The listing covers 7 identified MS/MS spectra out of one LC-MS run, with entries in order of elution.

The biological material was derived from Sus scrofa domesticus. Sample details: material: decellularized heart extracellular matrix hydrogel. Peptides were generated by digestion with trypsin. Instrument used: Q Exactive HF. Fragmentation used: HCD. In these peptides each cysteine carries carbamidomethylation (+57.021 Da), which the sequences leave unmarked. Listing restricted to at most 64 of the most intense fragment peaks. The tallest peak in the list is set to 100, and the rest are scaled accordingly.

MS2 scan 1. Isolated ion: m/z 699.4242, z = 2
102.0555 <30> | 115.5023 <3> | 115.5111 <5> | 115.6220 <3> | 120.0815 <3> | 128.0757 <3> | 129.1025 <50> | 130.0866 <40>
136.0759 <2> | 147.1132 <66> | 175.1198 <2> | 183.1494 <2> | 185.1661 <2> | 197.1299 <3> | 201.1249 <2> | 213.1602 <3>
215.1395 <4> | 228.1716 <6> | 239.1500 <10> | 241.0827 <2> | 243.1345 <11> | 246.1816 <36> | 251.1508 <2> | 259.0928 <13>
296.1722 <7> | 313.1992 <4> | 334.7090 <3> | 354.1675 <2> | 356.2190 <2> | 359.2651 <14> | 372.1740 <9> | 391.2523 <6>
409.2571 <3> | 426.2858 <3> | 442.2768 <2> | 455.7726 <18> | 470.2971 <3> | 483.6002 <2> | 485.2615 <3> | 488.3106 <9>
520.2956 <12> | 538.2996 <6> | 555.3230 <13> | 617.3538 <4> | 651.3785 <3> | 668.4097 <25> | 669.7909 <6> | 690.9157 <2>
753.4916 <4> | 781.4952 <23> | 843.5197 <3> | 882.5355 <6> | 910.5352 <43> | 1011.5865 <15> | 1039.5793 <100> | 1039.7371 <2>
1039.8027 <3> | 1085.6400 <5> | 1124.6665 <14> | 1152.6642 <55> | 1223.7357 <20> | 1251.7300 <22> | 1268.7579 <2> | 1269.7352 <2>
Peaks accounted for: y(1) +K (147.1132); y(2) +V (246.1816); y(3) +L (359.2651); y(4) +E (488.3106); y(5) +E (617.3538); b(7) (781.4952); b(7)²⁺ (391.2523); b(8) +E (910.5352); b(8)²⁺ (455.7726); b(9) +E (1039.5793); b(9)²⁺ (520.2956); b(10) +L (1152.6642); b(11) +V (1251.7300); y(1)-H2O (129.1025); y(1)-NH3 (130.0866); y(2)-H2O (228.1716); y(4)-H2O (470.2971); a(9) (1011.5865); a(10) (1124.6665); a(11) (1223.7357); precursor-NH3²⁺ (690.9157); int(LV-CO) (185.1661); int(LV) (213.1602); int(EL-CO) (215.1395); int(EE-H2O) (241.0827); int(EL) (243.1345); int(EE) (259.0928); imm. E (102.0555)
Likeliest peptide: TKPTKPKEELVK - 90%
Modifications: none
Calculated monoisotopic mass: 1396.8290 Da
Precursor mass error: +3.5 ppm
Residues the ladder does not order: T1-K7

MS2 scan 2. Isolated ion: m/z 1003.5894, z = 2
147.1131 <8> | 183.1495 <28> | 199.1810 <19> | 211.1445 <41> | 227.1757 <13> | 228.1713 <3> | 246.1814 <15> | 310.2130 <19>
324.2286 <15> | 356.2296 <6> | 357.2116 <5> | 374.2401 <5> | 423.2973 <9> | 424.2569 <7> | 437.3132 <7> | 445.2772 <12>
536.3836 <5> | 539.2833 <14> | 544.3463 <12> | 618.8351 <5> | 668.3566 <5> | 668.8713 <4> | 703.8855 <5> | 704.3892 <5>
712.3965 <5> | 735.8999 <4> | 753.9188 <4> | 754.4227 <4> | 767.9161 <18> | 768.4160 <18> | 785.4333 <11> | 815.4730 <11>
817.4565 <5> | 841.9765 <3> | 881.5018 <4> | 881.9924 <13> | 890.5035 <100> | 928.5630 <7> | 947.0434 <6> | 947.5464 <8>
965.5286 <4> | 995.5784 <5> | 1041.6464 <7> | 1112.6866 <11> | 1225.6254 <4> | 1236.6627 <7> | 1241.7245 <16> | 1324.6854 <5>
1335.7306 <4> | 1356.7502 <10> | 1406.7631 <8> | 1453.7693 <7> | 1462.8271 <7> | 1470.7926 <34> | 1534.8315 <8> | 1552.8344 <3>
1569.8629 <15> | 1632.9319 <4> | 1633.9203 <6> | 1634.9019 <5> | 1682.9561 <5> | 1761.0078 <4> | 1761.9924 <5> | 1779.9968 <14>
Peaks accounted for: y(1) +K (147.1131); y(2) +V (246.1814); y(3) +Q (374.2401); y(4) +A (445.2772); y(5) +V (544.3463); y(7) +RD (815.4730); y(8) +I (928.5630); y(9) +L (1041.6464); y(10) +A (1112.6866); y(11) +E (1241.7245); y(12) +D (1356.7502); y(13) +N (1470.7926); y(13)²⁺ (735.8999); y(14) +V (1569.8629); y(14)²⁺ (785.4333); y(15) +L (1682.9561); y(15)²⁺ (841.9765); y(16) +P (1779.9968); y(16)²⁺ (890.5035); y(17)²⁺ +L (947.0434); b(2) +LL (227.1757); b(3) +P (324.2286); b(4) +L (437.3132); b(5) +V (536.3836); b(9) (965.5286); b(13) (1462.8271); b(15) +VA (1632.9319); b(16) +Q (1761.0078); y(2)-H2O (228.1713); y(3)-H2O (356.2296); y(3)-NH3 (357.2116); y(13)-NH3 (1453.7693); y(14)-NH3 (1552.8344); y(16)-H2O (1761.9924); y(16)-H2O²⁺ (881.5018); y(16)-NH3²⁺ (881.9924); a(2) (199.1810); int(LP-CO) (183.1495); int(LP) (211.1445); int(PLV) (310.2130); int(LPLV) (423.2973); int(PLVN) (424.2569); int(PLVND) (539.2833); y(17)²⁺ 13C (947.5464)
Likeliest peptide: LLPLVNDEALIRDVAQVK - 99%
Modifications: none
Calculated monoisotopic mass: 2005.1572 Da
Precursor mass error: +3.5 ppm
Residues the ladder does not order: R12-D13

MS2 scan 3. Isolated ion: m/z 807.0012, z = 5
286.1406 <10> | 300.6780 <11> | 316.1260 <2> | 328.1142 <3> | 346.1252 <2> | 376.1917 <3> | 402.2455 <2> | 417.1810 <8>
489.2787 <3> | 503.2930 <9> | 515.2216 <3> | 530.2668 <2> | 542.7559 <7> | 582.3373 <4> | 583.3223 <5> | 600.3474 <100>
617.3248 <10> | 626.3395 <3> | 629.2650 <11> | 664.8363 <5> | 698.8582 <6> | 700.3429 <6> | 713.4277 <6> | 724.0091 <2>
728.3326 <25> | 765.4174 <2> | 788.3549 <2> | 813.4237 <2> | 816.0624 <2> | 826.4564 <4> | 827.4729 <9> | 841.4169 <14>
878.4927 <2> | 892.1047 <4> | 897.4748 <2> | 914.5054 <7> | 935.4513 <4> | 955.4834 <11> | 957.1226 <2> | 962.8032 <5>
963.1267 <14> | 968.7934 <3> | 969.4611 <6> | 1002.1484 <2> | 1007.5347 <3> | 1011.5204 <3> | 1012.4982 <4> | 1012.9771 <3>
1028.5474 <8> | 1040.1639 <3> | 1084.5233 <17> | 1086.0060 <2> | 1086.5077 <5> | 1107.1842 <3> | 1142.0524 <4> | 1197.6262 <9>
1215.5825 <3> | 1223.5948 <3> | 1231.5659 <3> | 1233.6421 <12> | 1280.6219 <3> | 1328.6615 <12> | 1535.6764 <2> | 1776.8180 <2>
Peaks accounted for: y(3) +NLR (402.2455); y(4) +T (503.2930); y(5) +P (600.3474); y(5)²⁺ (300.6780); y(6) +I (713.4277); y(7) +N (827.4729); y(8) +S (914.5054); y(9) +N (1028.5474); b(4) (515.2216); b(5) +N (629.2650); b(6) +V (728.3326); b(7) +I (841.4169); b(9)²⁺ +NE (542.7559); b(10) +F (1231.5659); b(15) (1776.8180); b(18)³⁺ +KHQ (724.0091); b(19)²⁺ +L (1142.0524); b(20)²⁺ +Y (1223.5948); b(20)³⁺ (816.0624); b(22)³⁺ +ID (892.1047); b(24)³⁺ +ET (968.7934); y(5)-H2O (582.3373); y(5)-NH3 (583.3223); y(8)-NH3 (897.4748); y(9)-NH3 (1011.5204); b(17)-NH3²⁺ (1012.9771); a(6) (700.3429); a(7) (813.4237); int(NSN) (316.1260); int(DET-H2O) (328.1142); int(DET) (346.1252)
Likeliest peptide: RDNENVINEFSSELEKHQLYIDETVNSNIPTNLR - 99%
Modifications: none
Calculated monoisotopic mass: 4029.9668 Da
Precursor mass error: +0.7 ppm
Residues the ladder does not order: R1-E4, N8-E9, S11-E15, K16-Q18, I21-D22, E23-T24, N32-R34

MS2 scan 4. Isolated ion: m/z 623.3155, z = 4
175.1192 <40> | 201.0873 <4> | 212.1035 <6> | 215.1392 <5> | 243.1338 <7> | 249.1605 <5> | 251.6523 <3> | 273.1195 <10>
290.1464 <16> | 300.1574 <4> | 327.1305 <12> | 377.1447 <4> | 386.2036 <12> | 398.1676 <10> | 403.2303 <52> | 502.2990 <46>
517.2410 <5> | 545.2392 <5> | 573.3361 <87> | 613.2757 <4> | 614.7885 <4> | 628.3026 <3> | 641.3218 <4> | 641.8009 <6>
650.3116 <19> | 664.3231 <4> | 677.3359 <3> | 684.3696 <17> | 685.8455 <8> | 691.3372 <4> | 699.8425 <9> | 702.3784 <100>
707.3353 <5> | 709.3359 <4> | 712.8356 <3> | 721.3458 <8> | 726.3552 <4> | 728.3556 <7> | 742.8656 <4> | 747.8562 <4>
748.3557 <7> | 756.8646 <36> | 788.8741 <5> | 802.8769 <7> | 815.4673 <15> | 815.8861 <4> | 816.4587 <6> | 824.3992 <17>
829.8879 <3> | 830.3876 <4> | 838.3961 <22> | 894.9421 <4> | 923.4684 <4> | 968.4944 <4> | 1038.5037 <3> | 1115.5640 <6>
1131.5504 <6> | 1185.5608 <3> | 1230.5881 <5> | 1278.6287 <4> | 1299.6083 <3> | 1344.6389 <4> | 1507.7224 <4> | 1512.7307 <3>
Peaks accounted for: y(1) +R (175.1192); y(2) +D (290.1464); y(3) +L (403.2303); y(4) +V (502.2990); y(4)²⁺ (251.6523); y(5) +A (573.3361); y(6) +E (702.3784); y(7) +I (815.4673); b(4) (398.1676); b(5) +F (545.2392); b(8) +KLH (923.4684); b(9) +D (1038.5037); b(10) +F (1185.5608); b(11) +N (1299.6083); b(11)²⁺ (650.3116); b(12)²⁺ +V (699.8425); b(13)²⁺ +G (728.3556); b(14) +G (1512.7307); b(14)²⁺ (756.8646); b(15)²⁺ +Y (838.3961); b(16)²⁺ +I (894.9421); y(2)-NH3 (273.1195); y(3)-NH3 (386.2036); y(6)-H2O (684.3696); b(11)-NH3²⁺ (641.8009); b(12)-NH3²⁺ (691.3372); b(14)-H2O²⁺ (747.8562); b(14)-NH3²⁺ (748.3557); b(15)-NH3²⁺ (829.8879); a(5) (517.2410); int(EA) (201.0873); int(PN) (212.1035); int(IE-CO) (215.1392); int(IE) (243.1338); int(EAV) (300.1574); int(PND) (327.1305); int(NDF) (377.1447); b(15)-NH3²⁺ 13C (830.3876)
Likeliest peptide: APNDFKLHDFNVGGYIEAVLDR - 99%
Modifications: none
Calculated monoisotopic mass: 2489.2339 Da
Precursor mass error: -0.4 ppm
Residues the ladder does not order: A1-D4, K6-H8

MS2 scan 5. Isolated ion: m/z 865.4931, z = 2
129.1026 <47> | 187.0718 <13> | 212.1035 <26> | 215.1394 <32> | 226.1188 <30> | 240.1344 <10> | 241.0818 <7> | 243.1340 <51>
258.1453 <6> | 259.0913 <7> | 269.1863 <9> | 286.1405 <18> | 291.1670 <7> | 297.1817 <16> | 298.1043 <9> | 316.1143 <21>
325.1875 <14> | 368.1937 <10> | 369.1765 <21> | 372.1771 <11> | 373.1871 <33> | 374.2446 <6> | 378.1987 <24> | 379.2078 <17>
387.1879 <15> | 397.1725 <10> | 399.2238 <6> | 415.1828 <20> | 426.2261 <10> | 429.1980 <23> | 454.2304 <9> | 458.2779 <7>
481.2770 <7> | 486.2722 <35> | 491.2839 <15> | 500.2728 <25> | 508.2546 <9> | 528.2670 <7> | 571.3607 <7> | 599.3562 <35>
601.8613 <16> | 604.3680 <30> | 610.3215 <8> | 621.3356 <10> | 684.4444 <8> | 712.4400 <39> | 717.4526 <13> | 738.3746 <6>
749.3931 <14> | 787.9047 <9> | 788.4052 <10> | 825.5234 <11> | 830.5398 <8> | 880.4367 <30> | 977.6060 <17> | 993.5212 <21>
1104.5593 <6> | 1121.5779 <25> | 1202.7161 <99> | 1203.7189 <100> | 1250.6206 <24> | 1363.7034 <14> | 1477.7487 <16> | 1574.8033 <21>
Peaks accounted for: y(3) +SGK (291.1670); y(4) +S (378.1987); y(5) +I (491.2839); y(6) +L (604.3680); y(7) +I (717.4526); y(8) +L (830.5398); y(9) +F (977.6060); y(11) +PQ (1202.7161); y(11)²⁺ (601.8613); b(2) +IE (243.1340); b(3) +E (372.1771); b(4) +G (429.1980); b(5) +V (528.2670); y(1)-H2O (129.1026); a(2) (215.1394); a(5) (500.2728); int(EGV) (286.1405); int(EEG-H2O) (298.1043); int(EEG) (316.1143); int(VPQ) (325.1875); int(PQF) (373.1871); int(FLI) (374.2446); int(EEGV) (415.1828); int(PQFL) (486.2722); int(PQFLI) (599.3562); int(PQFLIL) (712.4400); y(11) 13C (1203.7189)
Likeliest peptide: IEEGVPQFLILISSGK - 99%
Modifications: none
Calculated monoisotopic mass: 1728.9662 Da
Precursor mass error: +3.2 ppm
Residues the ladder does not order: I1-E2, P6-Q7, S14-K16

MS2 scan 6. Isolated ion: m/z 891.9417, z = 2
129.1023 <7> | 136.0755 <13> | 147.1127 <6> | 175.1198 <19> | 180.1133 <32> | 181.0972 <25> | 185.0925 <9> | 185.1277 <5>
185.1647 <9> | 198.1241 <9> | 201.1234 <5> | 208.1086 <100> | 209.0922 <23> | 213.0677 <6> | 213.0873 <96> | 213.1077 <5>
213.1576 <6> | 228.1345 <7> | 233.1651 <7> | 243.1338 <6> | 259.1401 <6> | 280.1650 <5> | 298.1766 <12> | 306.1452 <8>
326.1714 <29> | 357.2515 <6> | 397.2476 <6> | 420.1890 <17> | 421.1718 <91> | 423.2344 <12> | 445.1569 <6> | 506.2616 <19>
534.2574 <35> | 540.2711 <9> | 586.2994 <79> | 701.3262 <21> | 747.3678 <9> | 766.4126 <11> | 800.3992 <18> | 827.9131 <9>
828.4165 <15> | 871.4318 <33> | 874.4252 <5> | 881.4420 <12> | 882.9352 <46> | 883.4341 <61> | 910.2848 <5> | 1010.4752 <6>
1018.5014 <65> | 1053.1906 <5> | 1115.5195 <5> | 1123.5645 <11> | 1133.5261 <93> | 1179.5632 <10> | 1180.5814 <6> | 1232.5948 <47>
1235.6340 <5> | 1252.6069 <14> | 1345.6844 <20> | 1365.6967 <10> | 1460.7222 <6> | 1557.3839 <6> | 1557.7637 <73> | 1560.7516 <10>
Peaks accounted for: y(1) +R (175.1198); y(3) +FT (423.2344); y(4) +Y (586.2994); y(5) +D (701.3262); y(6) +V (800.3992); y(7) +A (871.4318); y(8) +F (1018.5014); y(9) +D (1133.5261); y(10) +V (1232.5948); y(11) +L (1345.6844); y(12) +D (1460.7222); y(13) +P (1557.7637); y(14)²⁺ +P (827.9131); y(2)-NH3 (259.1401); y(9)-H2O (1115.5195); b(2)-H2O (208.1086); b(2)-NH3 (209.0922); b(3)-NH3 (306.1452); b(4)-H2O (420.1890); b(4)-NH3 (421.1718); b(5)-NH3 (534.2574); b(7)-H2O (747.3678); b(11)-H2O (1179.5632); a(2) (198.1241); precursor-H2O²⁺ (882.9352); precursor-NH3²⁺ (883.4341); int(PD-CO) (185.0925); int(PD) (213.0873); int(PDL) (326.1714); int(PDLVD) (540.2711); imm. Y (136.0755); y(14)²⁺ 13C (828.4165)
Likeliest peptide: QPPDLVDFAVDYFTR - 99%
Modifications: none
Calculated monoisotopic mass: 1781.8625 Da
Precursor mass error: +3.6 ppm
Residues the ladder does not order: F13-T14
Another precursor seems to contribute: VISTVTNNIQQIIEIEDTFETLR/3 at m/z 892.81, with y(6) (766.4126); y(7) (881.4420); y(8) (1010.4752); y(9) (1123.5645); y(10) (1252.6069); y(11) (1365.6967)

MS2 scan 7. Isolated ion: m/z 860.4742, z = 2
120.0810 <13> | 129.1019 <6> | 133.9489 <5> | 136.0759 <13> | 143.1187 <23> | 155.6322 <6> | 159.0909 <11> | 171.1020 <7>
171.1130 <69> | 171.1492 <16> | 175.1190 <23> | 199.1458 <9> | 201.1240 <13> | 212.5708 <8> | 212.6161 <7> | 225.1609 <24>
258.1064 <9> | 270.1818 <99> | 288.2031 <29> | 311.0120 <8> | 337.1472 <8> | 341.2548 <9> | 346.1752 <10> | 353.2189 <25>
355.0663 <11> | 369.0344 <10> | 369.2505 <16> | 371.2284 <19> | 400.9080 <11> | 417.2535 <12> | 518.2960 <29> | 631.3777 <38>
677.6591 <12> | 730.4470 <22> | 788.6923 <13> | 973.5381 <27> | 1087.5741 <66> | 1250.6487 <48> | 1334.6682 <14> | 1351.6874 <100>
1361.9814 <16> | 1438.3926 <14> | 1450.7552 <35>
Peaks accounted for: y(1) +R (175.1190); y(2) +I (288.2031); y(4) +TE (518.2960); y(5) +I (631.3777); y(6) +V (730.4470); y(8) +NE (973.5381); y(9) +N (1087.5741); y(10) +Y (1250.6487); y(11) +T (1351.6874); y(12) +V (1450.7552); b(2) +VA (171.1130); b(3) +V (270.1818); b(4) +V (369.2505); y(11)-NH3 (1334.6682); a(2) (143.1187); a(4) (341.2548); int(VV-CO) (171.1492); int(VV) (199.1458); int(VT) (201.1240); int(AVVT) (371.2284); imm. Y (136.0759)
Likeliest peptide: VAVVTYNNEVITEIR - 90%
Modifications: none
Calculated monoisotopic mass: 1718.9203 Da
Precursor mass error: +7.9 ppm
Residues the ladder does not order: V1-A2, N8-E9, T12-E13